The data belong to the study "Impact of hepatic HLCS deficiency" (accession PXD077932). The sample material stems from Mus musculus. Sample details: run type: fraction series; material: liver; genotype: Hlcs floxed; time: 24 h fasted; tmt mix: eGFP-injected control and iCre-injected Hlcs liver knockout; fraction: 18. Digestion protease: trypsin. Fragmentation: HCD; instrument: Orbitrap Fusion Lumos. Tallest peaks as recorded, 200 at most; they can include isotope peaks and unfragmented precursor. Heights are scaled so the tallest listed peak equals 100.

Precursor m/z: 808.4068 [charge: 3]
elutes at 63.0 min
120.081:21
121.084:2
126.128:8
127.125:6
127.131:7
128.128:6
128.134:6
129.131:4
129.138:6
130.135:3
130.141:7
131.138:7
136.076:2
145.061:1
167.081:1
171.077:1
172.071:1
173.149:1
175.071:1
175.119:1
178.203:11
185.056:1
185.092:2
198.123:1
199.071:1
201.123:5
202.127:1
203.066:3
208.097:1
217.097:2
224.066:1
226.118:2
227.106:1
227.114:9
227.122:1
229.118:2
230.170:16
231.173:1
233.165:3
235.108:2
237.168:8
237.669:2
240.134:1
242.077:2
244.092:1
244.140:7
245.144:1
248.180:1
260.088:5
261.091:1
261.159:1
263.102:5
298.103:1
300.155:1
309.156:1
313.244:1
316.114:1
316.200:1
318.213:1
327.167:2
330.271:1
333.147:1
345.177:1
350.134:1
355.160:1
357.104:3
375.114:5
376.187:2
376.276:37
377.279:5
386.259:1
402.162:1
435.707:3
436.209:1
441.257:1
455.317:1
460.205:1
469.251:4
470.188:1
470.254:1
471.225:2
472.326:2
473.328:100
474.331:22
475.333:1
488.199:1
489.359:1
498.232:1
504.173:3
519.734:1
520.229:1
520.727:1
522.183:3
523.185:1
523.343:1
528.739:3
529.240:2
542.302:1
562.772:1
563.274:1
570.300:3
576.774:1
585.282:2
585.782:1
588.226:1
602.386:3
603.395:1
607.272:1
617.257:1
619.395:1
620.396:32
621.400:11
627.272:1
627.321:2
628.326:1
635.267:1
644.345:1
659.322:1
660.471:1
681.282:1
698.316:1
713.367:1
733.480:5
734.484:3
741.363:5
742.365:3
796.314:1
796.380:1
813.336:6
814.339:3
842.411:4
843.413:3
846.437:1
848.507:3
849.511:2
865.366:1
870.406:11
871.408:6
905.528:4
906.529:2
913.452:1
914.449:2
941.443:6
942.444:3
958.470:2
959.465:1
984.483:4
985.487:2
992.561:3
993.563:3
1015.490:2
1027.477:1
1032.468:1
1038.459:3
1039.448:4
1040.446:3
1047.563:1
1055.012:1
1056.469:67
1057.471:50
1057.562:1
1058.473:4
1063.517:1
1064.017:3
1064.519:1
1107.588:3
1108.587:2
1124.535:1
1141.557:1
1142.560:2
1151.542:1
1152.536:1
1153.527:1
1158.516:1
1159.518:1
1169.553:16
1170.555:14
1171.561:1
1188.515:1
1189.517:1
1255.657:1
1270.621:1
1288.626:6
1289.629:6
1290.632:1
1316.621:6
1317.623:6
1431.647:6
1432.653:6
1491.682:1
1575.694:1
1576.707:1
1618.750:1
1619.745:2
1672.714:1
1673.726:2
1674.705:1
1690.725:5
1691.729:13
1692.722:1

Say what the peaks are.
- y1 +K(tmt), 376.276
- y2 +P, 473.328
- y2^2+, 237.168
- y3 +F, 620.396
- y4 +I, 733.480
- y5 +D, 848.507
- y6 +G, 905.528
- y7 +S, 992.561
- y8 +D, 1107.588
- b2 +SR, 244.140
- b4 +PQ, 469.251
- b5 +T, 570.300
- b6 +G, 627.321
- b7 +N, 741.363
- b8 +E, 870.406
- b8^2+, 435.707
- b9 +A, 941.443
- b9^2+, 471.225
- b10 +D, 1056.469
- b10^2+, 528.739
- b11 +L, 1169.553
- b11^2+, 585.282
- b12 +F, 1316.621
- b13 +D, 1431.647
- b15 +SG, 1575.694
- b16 +D, 1690.725
- y2-18, 455.317
- y3-18, 602.386
- b2-17, 227.114
- b10-18, 1038.459
- b10-17, 1039.448
- b10-18^2+, 519.734
- b10-17^2+, 520.229
- b11-18, 1151.542
- b11-17, 1152.536
- b16-18, 1672.714
- a4, 441.257
- a5, 542.302
- a7, 713.367
- a8, 842.411
- a9, 913.452
- a11, 1141.557
- a12, 1288.626
- int. SG, 145.061
- int. GN, 172.071
- int. DS-28, 175.071
- int. DS-18, 185.056
- int. PQ-28, 198.123
- int. DL-28, 201.123
- int. DS, 203.066
- int. PQ, 226.118
- int. DL, 229.118
- int. LF-28, 233.165
- int. FD-28, 235.108
- int. DSG-18, 242.077
- int. NE, 244.092
- int. DSG, 260.088
- int. LF, 261.159
- int. FD, 263.102
- int. EAD-18, 298.103
- int. ADL, 300.155
- int. PQT-18, 309.156
- int. EAD, 316.114
- int. PQT, 327.167
- int. FDS, 350.134
- int. DSGD, 375.114
- int. DLF, 376.187
- int. TGNE, 402.162
- int. PQTGN, 498.232
- int. PQTGNE, 627.272
- imm(F), 120.081
- whole tag, 230.170
- reporter ion, 126.128
- reporter ion, 127.125
- reporter ion, 127.131
- reporter ion, 128.128
- reporter ion, 128.134
- reporter ion, 129.131
- reporter ion, 129.138
- reporter ion, 130.135
- reporter ion, 130.141
- reporter ion, 131.138
- imm(F) isotope, 121.084
- int. DL-28 isotope, 202.127
- whole tag isotope, 231.173
- y2^2+ isotope, 237.669
- b2 isotope, 245.144
- int. DSG isotope, 261.091
- y1 isotope, 377.279
- b8^2+ isotope, 436.209
- b4 isotope, 470.254
- y2 isotope, 474.331
- y2 2nd isotope, 475.333
- b10-17^2+ isotope, 520.727
- b10^2+ isotope, 529.240
- b11^2+ isotope, 585.782
- y3-18 isotope, 603.395
- y3 isotope, 621.400
- b6 isotope, 628.326
- y4 isotope, 734.484
- b7 isotope, 742.365
- a8 isotope, 843.413
- y5 isotope, 849.511
- b8 isotope, 871.408
- y6 isotope, 906.529
- b9 isotope, 942.444
- y7 isotope, 993.563
- b10-17 isotope, 1040.446
- b10 isotope, 1057.471
- b10 2nd isotope, 1058.473
- y8 isotope, 1108.587
- a11 isotope, 1142.560
- b11 isotope, 1170.555
- b11 2nd isotope, 1171.561
- a12 isotope, 1289.629
- a12 2nd isotope, 1290.632
- b12 isotope, 1317.623
- b13 isotope, 1432.653
- b15 isotope, 1576.707
- b16-18 isotope, 1673.726

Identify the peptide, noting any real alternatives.
SRPQTGNEADLFDSGDIFPK(tmt)
Match confidence: 0.99

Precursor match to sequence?
Computed m/z 808.4062, giving +0.7 ppm error.

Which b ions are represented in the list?
b2, b4, b5, b6, b7, b8, b9, b10, b11, b12, b13, b15 and b16.

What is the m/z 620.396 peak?
You are looking at y3 at m/z 620.396, which corresponds to the last 3 residues (FPK), charge 1+.